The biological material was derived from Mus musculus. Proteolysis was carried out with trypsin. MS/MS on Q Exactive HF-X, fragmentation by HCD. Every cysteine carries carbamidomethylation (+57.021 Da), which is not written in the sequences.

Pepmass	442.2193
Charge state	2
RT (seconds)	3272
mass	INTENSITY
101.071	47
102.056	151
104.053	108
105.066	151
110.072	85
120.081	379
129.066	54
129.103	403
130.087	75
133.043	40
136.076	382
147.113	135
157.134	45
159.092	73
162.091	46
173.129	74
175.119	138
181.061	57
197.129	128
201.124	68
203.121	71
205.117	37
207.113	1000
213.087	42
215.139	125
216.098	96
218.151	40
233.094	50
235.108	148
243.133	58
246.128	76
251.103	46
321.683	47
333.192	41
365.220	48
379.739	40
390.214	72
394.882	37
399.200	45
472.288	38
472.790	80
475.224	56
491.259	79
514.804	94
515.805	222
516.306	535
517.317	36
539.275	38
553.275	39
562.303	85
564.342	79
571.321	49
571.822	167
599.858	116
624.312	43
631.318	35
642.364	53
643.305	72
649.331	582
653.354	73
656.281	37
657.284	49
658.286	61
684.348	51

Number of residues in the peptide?
8 residues.

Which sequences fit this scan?
SFSATGWK (confidence 99%)

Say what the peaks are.
120.081 = F immonium, 129.103 = y_1-H2O, 130.087 = y_1-NH3, 147.113 = y_1, 159.092 = W immonium, 207.113 = a_2, 235.108 = b_2, 333.192 = y_2, 390.214 = y_3, 491.259 = y_4, 562.303 = y_5, 631.318 = y_6-H2O, 649.331 = y_6

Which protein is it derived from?
Kynurenine--oxoglutarate transaminase 1 (Kyat1, Q8BTY1), residues 248 to 255.